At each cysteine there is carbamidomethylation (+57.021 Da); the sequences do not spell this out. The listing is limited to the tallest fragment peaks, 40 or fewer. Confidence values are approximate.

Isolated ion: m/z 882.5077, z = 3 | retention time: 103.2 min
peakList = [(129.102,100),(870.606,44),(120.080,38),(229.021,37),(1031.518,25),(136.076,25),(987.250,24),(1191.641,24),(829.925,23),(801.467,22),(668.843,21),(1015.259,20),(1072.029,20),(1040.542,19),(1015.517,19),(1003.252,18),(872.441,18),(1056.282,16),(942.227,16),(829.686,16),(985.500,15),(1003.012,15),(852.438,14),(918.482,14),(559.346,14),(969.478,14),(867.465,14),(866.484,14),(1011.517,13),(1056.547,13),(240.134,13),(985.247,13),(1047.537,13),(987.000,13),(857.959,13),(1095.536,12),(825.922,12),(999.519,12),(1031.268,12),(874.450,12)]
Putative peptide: KIIRVLFPGNSTQYNILEGLEKL
How sure: 60%
Not ruled out: none
Ions assigned: 559.346 = y5, 801.467 = y7, 1191.641 = y10, 870.606 = b7, 866.484 = b15^2, 857.959 = b15-NH3^2, 120.080 = immonium F, 136.076 = immonium Y

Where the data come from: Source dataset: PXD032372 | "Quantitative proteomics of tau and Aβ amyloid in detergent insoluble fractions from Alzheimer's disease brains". Sample source (organism): Homo sapiens. The proteins were cleaved with Lys-N. Instrument and fragmentation method: Orbitrap Eclipse, HCD.